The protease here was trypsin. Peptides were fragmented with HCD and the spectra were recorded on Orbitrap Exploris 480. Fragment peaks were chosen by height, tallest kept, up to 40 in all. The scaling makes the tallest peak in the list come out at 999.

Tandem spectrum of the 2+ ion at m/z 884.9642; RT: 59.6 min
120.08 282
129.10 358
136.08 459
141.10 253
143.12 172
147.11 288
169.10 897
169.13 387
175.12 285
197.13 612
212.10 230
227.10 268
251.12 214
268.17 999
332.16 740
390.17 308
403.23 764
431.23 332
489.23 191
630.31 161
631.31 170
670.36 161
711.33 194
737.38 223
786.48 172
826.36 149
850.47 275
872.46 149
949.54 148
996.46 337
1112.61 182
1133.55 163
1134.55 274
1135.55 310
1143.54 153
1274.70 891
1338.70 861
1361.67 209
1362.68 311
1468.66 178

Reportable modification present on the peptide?
Yes, the peptide has oxidation on M15.

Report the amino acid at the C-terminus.
That is lysine (K).

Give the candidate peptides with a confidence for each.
{"VPAYPEYVLTALASM[Oxidation]K": 0.99}

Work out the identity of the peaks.
| m/z | ion |
|---|---|
| 129.10 | y1-H2O |
| 136.08 | imm Y |
| 147.11 | y1 |
| 169.13 | a2 |
| 197.13 | b2 |
| 268.17 | b3 |
| 332.16 | int. PAY |
| 390.17 | int. YPE |
| 403.23 | a4 |
| 431.23 | b4 |
| 489.23 | int. PEYV |
| 737.38 | y7 |
| 786.48 | y8-CH4SO |
| 850.47 | y8 |
| 949.54 | y9 |
| 1112.61 | y10 |
| 1274.70 | y12-CH4SO |
| 1338.70 | y12 |